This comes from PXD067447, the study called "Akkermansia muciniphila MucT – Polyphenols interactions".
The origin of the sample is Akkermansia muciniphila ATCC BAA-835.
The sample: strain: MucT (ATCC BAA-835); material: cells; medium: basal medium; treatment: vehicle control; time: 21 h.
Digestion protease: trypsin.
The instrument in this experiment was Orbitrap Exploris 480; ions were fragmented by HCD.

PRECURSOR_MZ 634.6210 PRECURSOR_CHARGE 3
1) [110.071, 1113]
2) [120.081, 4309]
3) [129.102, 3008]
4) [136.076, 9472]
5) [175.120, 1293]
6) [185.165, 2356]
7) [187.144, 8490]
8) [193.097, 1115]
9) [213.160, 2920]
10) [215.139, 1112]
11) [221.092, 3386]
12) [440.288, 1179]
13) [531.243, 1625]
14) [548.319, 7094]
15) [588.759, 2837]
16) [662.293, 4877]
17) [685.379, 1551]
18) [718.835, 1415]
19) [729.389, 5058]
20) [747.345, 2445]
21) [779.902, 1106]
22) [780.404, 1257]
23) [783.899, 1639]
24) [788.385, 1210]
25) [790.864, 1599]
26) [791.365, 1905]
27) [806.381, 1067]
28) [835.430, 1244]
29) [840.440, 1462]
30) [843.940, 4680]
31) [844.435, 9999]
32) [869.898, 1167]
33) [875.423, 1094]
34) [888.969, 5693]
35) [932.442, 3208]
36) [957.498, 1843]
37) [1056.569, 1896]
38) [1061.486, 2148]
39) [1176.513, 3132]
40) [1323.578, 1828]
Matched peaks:
y1	175.12
y4	548.32
y5	685.38
y6	788.39
y7	875.42
y8	932.44
y9	1061.49
y9++	531.24
y10	1176.51
y10++	588.76
y11	1323.58
y11++	662.29
y12++	718.84
y13++	747.35
y14++	790.86
y16++	869.90
b2	221.09
a2	193.10
immonium H	110.07
immonium F	120.08
immonium Y	136.08
y14++ isotope	791.37
Proposed peptide: YGTSGLFDEGSCHPYLR
Estimated confidence: 0.99
PTMs: none | Chemical formula: C84H120N22O27S | Monoisotopic mass: 1900.8414 Da | Precursor error: -0.1 ppm | Organism: Akkermansia muciniphila | Measured neutral mass: 1900.841 Da | Residues the ladder does not order: P14-L16